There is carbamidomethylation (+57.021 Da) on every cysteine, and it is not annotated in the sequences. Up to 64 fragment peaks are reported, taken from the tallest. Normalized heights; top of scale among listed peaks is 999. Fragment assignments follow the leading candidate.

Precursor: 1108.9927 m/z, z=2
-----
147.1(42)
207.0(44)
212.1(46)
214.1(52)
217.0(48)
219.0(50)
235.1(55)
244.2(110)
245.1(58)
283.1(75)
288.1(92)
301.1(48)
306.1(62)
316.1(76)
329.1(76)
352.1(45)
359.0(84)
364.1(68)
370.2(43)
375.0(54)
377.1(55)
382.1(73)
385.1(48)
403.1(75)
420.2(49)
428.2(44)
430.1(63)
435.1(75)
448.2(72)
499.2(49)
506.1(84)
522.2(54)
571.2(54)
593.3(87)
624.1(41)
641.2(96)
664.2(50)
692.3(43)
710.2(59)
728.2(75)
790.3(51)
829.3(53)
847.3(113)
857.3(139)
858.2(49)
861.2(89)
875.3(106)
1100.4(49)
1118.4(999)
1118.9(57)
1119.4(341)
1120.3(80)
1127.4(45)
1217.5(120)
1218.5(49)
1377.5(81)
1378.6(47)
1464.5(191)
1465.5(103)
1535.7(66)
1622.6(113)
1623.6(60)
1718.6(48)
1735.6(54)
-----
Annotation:
147.1 y1
244.2 y2
790.3 y7
861.2 y8
1118.4 y10
1217.5 y11
1377.5 y12
1464.5 y13
1535.7 y14
1622.6 y15
214.1 b3
301.1 b4
448.2 b5
283.1 b4-H2O
430.1 b5-H2O
664.2 b7-H2O
420.2 a5
1218.5 y11 isotope
1378.6 y12 isotope
1465.5 y13 isotope
1623.6 y15 isotope
Top candidate: AAASFFSASCVPCADQSS(-18.01)FPK [35%]; AAASFFSASCVPCADQS(-18.01)SFPK [30%]; AAASFFSASCVPCAD(-18.01)QSSFPK [15%]
Positional isomers that this scan does not fully resolve.
Neutral mass: 2215.971 Da

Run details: The proteins had been digested by trypsin. Which fragmentation method? HCD. Fragment tolerance: 0.5 m/z.